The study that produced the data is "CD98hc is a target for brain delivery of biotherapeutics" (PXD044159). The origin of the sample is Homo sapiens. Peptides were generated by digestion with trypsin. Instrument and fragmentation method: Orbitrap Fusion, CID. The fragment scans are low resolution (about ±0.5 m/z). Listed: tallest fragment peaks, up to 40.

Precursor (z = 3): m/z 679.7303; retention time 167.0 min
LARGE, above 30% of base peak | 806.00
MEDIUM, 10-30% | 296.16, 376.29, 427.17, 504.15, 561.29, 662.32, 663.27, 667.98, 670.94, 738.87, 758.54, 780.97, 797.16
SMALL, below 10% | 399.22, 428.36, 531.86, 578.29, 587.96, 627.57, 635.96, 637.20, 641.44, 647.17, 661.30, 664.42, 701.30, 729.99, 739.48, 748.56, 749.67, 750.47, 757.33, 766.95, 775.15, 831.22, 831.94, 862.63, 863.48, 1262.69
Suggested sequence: LTVLPPELGNLDLTGQK(+229.16)
How sure: confident
Mods: a TMT 6/10/11-plex tag on K17; Monoisotopic mass: 2036.1720 Da; Precursor mass error: -1.5 ppm; Backbone bonds with an ion: 9 of 16; Residues the ladder does not order: L1-V3, P6-L8, G9-D12
Labelled peaks: 296.16 b3-H2O, 376.29 y1, 399.22 a4, 427.17 b4, 428.36 b4 isotope, 504.15 y2, 561.29 y3, 587.96 y9++, 662.32 y4, 729.99 b14-H2O++, 738.87 b14++, 757.33 y12++, 758.54 b15-H2O++, 806.00 y13++, 831.22 b16++, 862.63 y14++, 863.48 b8, 1262.69 b12